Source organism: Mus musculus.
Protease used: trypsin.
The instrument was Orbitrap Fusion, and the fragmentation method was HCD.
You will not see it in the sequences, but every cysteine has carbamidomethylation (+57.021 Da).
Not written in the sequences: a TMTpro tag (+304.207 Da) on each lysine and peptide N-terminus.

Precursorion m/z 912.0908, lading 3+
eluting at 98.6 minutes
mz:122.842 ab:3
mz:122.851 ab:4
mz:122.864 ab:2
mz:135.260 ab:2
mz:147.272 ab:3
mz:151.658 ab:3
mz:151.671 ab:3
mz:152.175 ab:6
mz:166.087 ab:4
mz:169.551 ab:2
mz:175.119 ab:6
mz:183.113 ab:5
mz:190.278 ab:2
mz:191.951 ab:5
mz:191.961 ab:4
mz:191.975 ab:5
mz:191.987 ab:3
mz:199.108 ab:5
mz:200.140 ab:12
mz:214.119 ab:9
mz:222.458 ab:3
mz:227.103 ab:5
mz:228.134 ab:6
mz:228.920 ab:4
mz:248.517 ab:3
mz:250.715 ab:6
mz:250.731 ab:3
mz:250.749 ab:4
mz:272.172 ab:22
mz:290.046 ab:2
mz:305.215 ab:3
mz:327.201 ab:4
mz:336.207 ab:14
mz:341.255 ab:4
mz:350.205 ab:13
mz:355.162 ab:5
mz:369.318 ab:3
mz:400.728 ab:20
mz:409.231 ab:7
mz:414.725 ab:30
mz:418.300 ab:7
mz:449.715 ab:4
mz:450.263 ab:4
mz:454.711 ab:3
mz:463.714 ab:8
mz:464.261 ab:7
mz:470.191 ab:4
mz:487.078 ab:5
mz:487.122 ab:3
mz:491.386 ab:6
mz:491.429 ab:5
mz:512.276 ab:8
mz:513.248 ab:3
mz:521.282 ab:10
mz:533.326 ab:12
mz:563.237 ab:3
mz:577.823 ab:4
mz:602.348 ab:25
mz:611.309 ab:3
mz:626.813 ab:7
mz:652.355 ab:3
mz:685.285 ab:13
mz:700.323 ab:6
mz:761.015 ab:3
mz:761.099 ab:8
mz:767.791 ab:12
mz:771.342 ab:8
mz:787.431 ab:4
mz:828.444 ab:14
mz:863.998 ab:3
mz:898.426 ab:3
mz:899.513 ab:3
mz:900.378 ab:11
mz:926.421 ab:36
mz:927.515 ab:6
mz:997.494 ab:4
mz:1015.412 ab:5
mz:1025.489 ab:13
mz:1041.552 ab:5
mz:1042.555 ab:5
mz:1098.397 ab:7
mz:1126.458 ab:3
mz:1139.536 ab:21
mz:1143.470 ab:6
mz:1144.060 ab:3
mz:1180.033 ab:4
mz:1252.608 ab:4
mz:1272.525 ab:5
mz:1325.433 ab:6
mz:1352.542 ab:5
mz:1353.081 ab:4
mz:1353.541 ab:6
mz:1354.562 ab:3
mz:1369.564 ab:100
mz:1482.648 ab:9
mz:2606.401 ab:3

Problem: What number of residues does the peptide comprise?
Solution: A total of 20 residues.

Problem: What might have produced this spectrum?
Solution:
- LDS[+79.9663]PEVNIIPEQDECMAHPR - 0.99

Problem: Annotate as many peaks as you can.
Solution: y1 = 175.119, PE-CO internal = 199.108, NI-CO internal = 200.140, VN internal = 214.119, PE internal = 227.103, NI internal = 228.134, y2 = 272.172, intact tag = 305.215, VNI internal = 327.201, PEQ internal = 355.162, y3 = 409.231, b1 = 418.300, PEQD internal = 470.191, b2 = 533.326, y9-H2O++ = 563.237, b3-H3PO4 = 602.348, y5 = 611.309, y11++ = 685.285, b3 = 700.323, y6 = 771.342, b5-H3PO4 = 828.444, a5 = 898.426, y7 = 900.378, b5 = 926.421, b6-H3PO4 = 927.515, a6 = 997.494, y8 = 1015.412, b6 = 1025.489, b7-H3PO4 = 1041.552, b7-H3PO4 isotope = 1042.555, b7 = 1139.536, y9 = 1143.470, b8 = 1252.608, y11-NH3 = 1352.542, y11-NH3 isotope = 1353.541, y11 = 1369.564, y12 = 1482.648

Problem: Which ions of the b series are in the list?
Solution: b1, b2, b3, b5, b6, b7 and b8.

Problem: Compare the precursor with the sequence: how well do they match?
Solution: That is an error of +1.5 ppm, since the calculated m/z is 912.0894.